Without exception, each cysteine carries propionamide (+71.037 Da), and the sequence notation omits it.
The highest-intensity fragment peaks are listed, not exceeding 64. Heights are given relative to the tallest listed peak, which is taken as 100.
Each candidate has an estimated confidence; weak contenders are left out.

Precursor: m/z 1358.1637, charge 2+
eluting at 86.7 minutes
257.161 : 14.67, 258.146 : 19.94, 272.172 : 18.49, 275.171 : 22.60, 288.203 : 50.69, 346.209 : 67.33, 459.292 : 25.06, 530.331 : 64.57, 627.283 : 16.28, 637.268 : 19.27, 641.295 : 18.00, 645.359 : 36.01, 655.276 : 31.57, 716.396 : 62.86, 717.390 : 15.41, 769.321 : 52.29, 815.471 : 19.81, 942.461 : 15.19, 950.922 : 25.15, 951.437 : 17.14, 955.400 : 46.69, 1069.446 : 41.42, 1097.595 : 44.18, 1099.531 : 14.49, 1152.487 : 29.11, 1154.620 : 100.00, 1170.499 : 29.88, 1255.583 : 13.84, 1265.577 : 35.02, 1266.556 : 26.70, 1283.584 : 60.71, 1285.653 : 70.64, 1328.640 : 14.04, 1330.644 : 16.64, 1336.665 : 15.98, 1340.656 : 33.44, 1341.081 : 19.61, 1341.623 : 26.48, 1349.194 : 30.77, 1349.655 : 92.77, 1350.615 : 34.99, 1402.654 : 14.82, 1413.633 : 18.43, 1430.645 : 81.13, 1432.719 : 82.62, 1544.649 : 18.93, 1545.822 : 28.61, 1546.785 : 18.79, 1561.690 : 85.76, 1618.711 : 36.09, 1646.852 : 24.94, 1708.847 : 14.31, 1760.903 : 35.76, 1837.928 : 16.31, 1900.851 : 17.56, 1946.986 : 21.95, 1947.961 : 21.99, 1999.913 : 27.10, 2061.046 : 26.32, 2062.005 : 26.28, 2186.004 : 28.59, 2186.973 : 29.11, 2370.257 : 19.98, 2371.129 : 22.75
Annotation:
y12	1154.620
p-NH3++	1349.655
b14	1561.690
y14	1432.719
b13	1430.645
y13	1285.653
y3	346.209
y5	530.331
y7	716.396
b12	1283.584
b8	769.321
b9	955.400
y11	1097.595
b10	1069.446
b15	1618.711
y6	645.359
y17	1760.903
b12-H2O	1265.577
b7	655.276
b11	1170.499
b11-H2O	1152.487
y15	1545.822
b21	2186.004
b19	1999.913
b12-NH3	1266.556
y19	2061.046
b18++	950.922
y4	459.292
y16	1646.852
y2	275.171
y18	1946.986
y2-NH3	258.146
y8	815.471
b7-H2O	637.268
b14-NH3	1544.649
b13-NH3	1413.633
b18	1900.851
a7	627.283
a13	1402.654
y2-H2O	257.161
y20++	1099.531
a12	1255.583
Candidate: ANSASSHNWNTLFMGPNAVADAIAQK
Confidence: 0.99
PTMs: none
Formula: C117H179N35O38S
Monoisotopic mass: 2714.2871 Da
Precursor mass error: +9.5 ppm
Bonds covered: 17 of 25
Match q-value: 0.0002
Protein: Probable RNA-binding protein 19 (RBM19, Q9Y4C8)
Residues: 506-531
Neutral mass: 2714.313 Da
Residues the ladder does not order: A1-S6, P16-A18, Q25-K26

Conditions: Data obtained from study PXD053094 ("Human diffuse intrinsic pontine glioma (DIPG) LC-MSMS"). Species: Homo sapiens. Sample details: material: anti-Flag immunoprecipitate from whole-cell lysate; extract: Flag affinity pull-down, SDS-PAGE gel bands. Proteolysis: trypsin. Fragmentation was carried out by HCD, with Q Exactive HF as the instrument.